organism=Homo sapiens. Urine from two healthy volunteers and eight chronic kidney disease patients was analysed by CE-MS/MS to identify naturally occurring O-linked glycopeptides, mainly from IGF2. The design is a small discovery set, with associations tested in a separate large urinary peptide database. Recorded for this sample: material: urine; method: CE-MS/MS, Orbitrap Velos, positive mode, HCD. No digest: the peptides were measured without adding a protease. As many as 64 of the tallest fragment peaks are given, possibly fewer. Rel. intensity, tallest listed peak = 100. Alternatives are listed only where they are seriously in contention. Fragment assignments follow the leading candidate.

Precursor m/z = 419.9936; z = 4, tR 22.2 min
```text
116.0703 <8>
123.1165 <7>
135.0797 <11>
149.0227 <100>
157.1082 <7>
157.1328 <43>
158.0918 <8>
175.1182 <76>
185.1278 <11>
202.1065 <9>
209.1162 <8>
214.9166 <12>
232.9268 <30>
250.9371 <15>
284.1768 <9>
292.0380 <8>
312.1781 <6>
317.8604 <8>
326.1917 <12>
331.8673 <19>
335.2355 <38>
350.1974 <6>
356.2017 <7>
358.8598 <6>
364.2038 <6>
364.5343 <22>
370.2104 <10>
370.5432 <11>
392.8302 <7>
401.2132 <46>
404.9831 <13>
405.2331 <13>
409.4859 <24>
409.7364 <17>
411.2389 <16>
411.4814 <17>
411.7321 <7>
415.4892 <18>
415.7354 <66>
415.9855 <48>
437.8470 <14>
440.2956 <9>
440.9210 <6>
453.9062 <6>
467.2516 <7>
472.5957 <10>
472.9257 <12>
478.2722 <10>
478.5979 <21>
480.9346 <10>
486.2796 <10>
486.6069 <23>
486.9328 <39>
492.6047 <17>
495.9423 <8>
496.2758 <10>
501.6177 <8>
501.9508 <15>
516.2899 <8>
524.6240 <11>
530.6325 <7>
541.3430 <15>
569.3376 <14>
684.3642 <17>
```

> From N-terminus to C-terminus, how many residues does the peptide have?
14 residues long.

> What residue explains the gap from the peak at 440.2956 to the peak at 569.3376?
With a residue mass of 129.0426, glutamate (E) matches the gap of 129.0420.

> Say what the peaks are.
175.1182 [y1 +R] | 312.1781 [y2 +H] | 284.1768 [y4^2 +RV] | 331.8673 [y8^3] | 370.2104 [y9^3 +D] | 185.1278 [b2 +AL] | 440.2956 [b4 +VR] | 569.3376 [b5 +E] | 684.3642 [b6 +D] | 501.6177 [b13^3] | 157.1082 [y1-18] | 158.0918 [y1-17] | 411.7321 [b7-18^2] | 157.1328 [a2] | 541.3430 [a5] | 415.4892 [parent-18^4] | 415.7354 [parent-17^4] | 370.5432 [y9^3 iso1] | 415.9855 [parent-17^4 iso1] | 501.9508 [b13^3 iso1]

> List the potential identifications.
ALVREDRGGRRVHR (almost certain, 99%)

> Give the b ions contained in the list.
b2, b4, b5, b6 and b13.

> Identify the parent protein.
Alpha-1B-glycoprotein (A1BG, P04217), residues 335 to 348.

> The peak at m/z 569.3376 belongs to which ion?
Identity of m/z 569.3376: b5 - the first 5 residues (ALVRE), charge 1+.